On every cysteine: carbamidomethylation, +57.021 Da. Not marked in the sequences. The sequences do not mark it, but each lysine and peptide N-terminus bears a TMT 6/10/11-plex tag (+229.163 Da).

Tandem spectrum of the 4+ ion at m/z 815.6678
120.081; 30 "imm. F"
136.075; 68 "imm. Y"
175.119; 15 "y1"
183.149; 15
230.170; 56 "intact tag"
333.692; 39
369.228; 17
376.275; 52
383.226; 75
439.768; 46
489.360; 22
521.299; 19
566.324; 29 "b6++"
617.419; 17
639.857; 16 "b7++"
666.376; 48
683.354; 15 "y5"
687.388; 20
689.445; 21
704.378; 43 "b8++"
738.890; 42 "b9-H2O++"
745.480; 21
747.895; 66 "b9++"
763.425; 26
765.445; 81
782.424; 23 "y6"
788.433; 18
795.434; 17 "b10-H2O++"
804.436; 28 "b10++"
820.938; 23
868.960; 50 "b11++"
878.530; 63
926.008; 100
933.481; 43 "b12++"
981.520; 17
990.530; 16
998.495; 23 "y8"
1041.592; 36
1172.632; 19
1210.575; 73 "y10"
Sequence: GTKQEEFESIEEALPDTDVLYMTR - 0.99
PTMs: only the fixed ones
Chemical formula: C137[13C]8H229N31[15N]2O49S
Monoisotopic mass: 3258.6372 Da
Error: +1.5 ppm
Bond coverage: 12 of 23
From protein: Multifunctional protein CAD (CAD, P27708)
Taxon: Homo sapiens
Neutral mass: 3258.642 Da
Residues whose order the peaks leave open: G1-E6, A13-L14, P15-D16, T17-D18, L20-T23

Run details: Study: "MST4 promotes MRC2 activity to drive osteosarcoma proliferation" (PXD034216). The sample is from Homo sapiens. Experimental condition: strain: SaOS-2; material: osteosarcoma cells; tmt mix: MST4 overexpression and empty vector control, three replicates each. The protein sample was treated with trypsin for digestion. Spectra were recorded on Orbitrap Fusion using HCD fragmentation.